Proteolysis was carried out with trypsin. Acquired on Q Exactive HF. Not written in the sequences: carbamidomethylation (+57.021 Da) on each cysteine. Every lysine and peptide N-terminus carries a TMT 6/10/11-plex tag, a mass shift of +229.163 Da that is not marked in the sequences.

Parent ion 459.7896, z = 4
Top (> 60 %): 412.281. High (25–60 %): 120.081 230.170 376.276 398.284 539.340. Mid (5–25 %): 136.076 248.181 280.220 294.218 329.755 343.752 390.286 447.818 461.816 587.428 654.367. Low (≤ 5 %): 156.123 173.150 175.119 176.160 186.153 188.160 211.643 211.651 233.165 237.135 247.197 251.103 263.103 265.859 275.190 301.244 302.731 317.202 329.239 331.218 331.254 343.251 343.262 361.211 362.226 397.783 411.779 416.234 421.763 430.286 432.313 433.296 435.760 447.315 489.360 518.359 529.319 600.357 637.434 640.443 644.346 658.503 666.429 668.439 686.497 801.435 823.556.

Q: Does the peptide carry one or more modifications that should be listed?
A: Yes, the peptide carries deamidation on N7.

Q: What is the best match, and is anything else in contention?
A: KVHVIFN[+0.9840]YK (0.99)

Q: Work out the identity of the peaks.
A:
Imm-F 120.081
Imm-Y 136.076
intact tag 230.170
int VH 237.135
int FN[+0.9840] 263.103
b3(3+) 275.190
b1(2+) 294.218
b2(2+) 343.752
y1 376.276
b3(2+) 412.281
b4(2+) 461.816
b5(2+) 518.359
y2 539.340
b1 587.428
y3 654.367
a2 658.503
b2 686.497
y4 801.435
b3 823.556

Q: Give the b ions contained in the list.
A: b1, b2, b3, b4 and b5.

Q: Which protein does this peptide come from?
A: Calreticulin (Calr, P14211), residues 143 to 151.